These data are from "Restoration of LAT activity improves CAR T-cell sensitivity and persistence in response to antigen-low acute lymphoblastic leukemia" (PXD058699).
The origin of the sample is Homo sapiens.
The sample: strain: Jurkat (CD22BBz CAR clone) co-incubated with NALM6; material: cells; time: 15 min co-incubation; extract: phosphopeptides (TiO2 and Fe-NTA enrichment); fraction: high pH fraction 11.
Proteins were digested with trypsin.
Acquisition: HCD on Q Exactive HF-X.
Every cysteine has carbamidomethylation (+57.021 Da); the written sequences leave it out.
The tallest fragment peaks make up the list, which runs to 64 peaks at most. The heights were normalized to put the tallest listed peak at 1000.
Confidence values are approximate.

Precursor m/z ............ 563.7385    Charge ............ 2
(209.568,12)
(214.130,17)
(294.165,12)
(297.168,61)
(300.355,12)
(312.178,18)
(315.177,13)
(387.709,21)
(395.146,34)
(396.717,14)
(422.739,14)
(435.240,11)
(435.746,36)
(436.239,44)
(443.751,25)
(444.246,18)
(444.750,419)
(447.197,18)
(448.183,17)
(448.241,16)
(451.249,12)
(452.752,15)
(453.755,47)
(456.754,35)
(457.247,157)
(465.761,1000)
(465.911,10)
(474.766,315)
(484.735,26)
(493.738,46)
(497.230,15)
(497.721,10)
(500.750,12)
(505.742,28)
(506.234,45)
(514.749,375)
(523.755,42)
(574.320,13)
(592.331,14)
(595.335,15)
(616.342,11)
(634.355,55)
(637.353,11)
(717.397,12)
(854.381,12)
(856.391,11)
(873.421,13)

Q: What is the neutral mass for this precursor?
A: Using (m/z − 1.00728) × 2, the mass is 1125.462 Da.

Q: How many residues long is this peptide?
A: Number of residues: 8.

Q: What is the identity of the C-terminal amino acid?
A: Arginine, i.e. R.

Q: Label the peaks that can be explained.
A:
| m/z | ion |
|---|---|
| 214.130 | b2 |
| 294.165 | y2-H2O |
| 297.168 | b3-H3PO4 |
| 312.178 | y2 |
| 395.146 | b3 |
| 451.249 | y3-NH3 |
| 514.749 | p-H3PO4^2+ |
| 634.355 | y5-H3PO4 |
| 854.381 | b7-H3PO4 |

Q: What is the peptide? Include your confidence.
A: GRT[Phospho]PS[Phospho]RHR
P(correct): 99%

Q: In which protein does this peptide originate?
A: Ribonuclease 3 (DROSHA, Q9NRR4), residues 272 to 279.

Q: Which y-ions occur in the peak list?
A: y2.